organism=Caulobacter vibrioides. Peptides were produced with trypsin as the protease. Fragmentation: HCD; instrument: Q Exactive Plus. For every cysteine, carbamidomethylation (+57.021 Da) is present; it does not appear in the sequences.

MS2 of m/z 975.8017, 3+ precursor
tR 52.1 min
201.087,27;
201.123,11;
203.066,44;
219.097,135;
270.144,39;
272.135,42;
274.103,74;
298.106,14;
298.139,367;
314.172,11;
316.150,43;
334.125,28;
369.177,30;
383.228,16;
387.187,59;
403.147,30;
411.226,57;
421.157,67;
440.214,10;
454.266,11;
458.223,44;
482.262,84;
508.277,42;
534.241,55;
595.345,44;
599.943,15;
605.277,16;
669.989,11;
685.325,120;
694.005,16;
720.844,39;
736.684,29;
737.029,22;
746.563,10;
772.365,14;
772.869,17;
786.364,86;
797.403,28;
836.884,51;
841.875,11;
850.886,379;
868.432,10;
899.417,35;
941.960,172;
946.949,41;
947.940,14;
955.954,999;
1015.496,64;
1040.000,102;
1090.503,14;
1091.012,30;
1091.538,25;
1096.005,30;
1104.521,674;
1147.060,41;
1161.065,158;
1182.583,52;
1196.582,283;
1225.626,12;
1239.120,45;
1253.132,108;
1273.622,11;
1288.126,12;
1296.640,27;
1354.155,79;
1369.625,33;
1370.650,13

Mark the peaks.
219.097 [y2+ +AE] | 334.125 [y3+ +D] | 421.157 [y4+ +S] | 534.241 [y5+ +L] | 605.277 [y6+ +A] | 1015.496 [y10+] | 1225.626 [y12+ +PL] | 272.135 [b2+ +RD] | 685.325 [b11++] | 720.844 [b12++ +A] | 786.364 [b13++ +M] | 850.886 [b14++ +E] | 899.417 [b15++ +P] | 955.954 [b16++ +L] | 1040.000 [b18++ +PA] | 1104.521 [b19++ +E] | 1161.065 [b20++ +I] | 1196.582 [b21++ +A] | 1253.132 [b22++ +L] | 1296.640 [b23++ +S] | 1354.155 [b24++ +D] | 201.087 [y2-H2O+] | 403.147 [y4-H2O+] | 841.875 [b14-H2O++] | 946.949 [b16-H2O++] | 1096.005 [b19-NH3++] | 1288.126 [b23-NH3++] | 201.123 [internal LS] | 203.066 [internal SD] | 274.103 [internal SDA] | 298.139 [internal PAE] | 314.172 [internal AEI] | 316.150 [internal LSD] | 387.187 [internal ALSD] | 411.226 [internal LPAE] | 482.262 [internal PAEIA] | 508.277 [internal PLPAE] | 595.345 [internal PAEIAL]

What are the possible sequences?
RDEQLAQQREDAMEPLPAEIALSDAE
How sure: very high, 99%
Alternative assignments: none

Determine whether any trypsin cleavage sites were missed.
2, after R1 and R9.

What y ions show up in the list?
y2, y3, y4, y5, y6, y10 and y12.

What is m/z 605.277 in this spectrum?
Peak m/z 605.277 -> y6+: the last 6 residues (ALSDAE), charge 1+.

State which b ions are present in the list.
b2, b11, b12, b13, b14, b15, b16, b18, b19, b20, b21, b22, b23 and b24.